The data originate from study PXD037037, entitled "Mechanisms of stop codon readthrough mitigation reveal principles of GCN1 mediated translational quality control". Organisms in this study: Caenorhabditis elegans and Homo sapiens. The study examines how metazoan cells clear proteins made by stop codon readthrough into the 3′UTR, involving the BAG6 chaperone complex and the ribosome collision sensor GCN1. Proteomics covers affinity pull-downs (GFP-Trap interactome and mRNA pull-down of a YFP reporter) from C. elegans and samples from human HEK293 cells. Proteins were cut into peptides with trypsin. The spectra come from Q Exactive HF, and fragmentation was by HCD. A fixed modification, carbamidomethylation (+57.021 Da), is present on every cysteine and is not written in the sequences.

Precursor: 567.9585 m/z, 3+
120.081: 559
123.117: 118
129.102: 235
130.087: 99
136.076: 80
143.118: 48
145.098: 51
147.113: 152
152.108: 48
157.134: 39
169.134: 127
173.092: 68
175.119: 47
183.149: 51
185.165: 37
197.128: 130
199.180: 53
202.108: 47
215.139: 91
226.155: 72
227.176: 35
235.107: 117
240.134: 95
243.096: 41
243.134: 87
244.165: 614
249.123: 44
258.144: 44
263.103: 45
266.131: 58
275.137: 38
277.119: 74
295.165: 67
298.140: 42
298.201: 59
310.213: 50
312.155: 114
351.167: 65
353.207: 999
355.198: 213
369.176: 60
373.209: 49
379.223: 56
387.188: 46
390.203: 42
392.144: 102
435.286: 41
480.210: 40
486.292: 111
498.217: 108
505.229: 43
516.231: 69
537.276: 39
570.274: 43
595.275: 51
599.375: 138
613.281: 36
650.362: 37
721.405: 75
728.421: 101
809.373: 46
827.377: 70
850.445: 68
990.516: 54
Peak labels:
* 147.11 = y1 +K
* 244.17 = y2 +P
* 373.21 = y3 +E
* 486.29 = y4 +L
* 599.38 = y5 +I
* 728.42 = y6 +E
* 990.52 = y8 +DF
* 258.14 = b2 +EK
* 387.19 = b3 +E
* 516.23 = b4 +E
* 613.28 = b5 +P
* 827.38 = b7 +VD
* 129.10 = y1-H2O
* 130.09 = y1-NH3
* 226.16 = y2-H2O
* 355.20 = y3-H2O
* 240.13 = b2-H2O
* 369.18 = b3-H2O
* 498.22 = b4-H2O
* 595.28 = b5-H2O
* 298.14 = b5-H2O++
* 809.37 = b7-H2O
* 169.13 = internal PV-CO
* 197.13 = internal PV
* 199.18 = internal IL-CO
* 215.14 = internal EI-CO
* 227.18 = internal IL
* 235.11 = internal DF-CO
* 243.13 = internal EI
* 249.12 = internal FE-CO
* 263.10 = internal DF
* 277.12 = internal FE
* 312.16 = internal PVD
* 390.20 = internal FEI
* 392.14 = internal DFE
* 505.23 = internal DFEI
* 120.08 = F immonium
Top hit: EKEEPVDFEILEPK - 99%
Formula: C77H120N16O27
Calculated mass: 1700.8509 Da
Intensity explained: 63%
Cleavages seen: 12 of 13
Source protein: Putative fatty acid elongase 3 (elo-3, P49191)